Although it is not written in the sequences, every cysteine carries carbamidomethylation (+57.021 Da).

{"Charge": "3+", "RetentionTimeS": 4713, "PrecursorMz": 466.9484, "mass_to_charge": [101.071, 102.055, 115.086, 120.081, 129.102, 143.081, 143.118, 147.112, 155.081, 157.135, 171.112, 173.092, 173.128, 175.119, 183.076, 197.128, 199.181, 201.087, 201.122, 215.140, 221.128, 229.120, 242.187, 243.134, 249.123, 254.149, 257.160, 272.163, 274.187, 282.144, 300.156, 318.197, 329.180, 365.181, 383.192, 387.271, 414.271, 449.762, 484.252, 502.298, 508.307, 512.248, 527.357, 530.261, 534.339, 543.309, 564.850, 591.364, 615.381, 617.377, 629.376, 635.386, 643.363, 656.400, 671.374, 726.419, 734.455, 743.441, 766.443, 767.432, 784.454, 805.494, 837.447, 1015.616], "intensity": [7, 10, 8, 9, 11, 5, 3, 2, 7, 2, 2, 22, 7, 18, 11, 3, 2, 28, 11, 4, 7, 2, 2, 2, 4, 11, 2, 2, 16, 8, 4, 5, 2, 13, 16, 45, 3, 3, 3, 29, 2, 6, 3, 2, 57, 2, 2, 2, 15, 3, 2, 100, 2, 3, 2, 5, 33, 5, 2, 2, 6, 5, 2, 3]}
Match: IKTALEQIDLVR
Reliability: 99%
Close rivals: none
Molecular formula: C62H111N17O19
Theoretical neutral mass: 1397.8242 Da
Precursor error: -0.6 ppm
Intensity explained: 28%
Bonds covered: 9 of 11
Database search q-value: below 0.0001
Neutral mass: 1397.823 Da
Peak annotations: 101.071 [immonium Q], 102.055 [immonium E], 175.119 [y1], 242.187 [b2], 257.160 [y2-NH3], 274.187 [y2], 387.271 [y3], 414.271 [b4], 502.298 [y4], 527.357 [b5], 615.381 [y5], 656.400 [b6], 726.419 [y6-NH3], 743.441 [y6], 766.443 [b7-H2O], 767.432 [b7-NH3], 784.454 [b7]
Probably mixed in: EAVTFLVR, 2+, precursor 467.77. Ions: 201.087 [b2], 300.156 [b3], 534.339 [y4], 635.386 [y5], 734.455 [y6], 805.494 [y7]

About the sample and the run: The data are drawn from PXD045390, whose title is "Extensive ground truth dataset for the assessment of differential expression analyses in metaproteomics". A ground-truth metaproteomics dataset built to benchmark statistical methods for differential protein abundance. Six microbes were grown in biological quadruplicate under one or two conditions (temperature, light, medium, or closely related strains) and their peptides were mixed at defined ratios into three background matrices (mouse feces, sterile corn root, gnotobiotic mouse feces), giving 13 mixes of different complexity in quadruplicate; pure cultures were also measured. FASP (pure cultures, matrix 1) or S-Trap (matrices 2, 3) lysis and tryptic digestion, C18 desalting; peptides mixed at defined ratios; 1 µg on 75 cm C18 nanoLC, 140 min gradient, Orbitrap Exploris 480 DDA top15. The sample was digested using trypsin. Measured on Orbitrap Exploris 480 (HCD).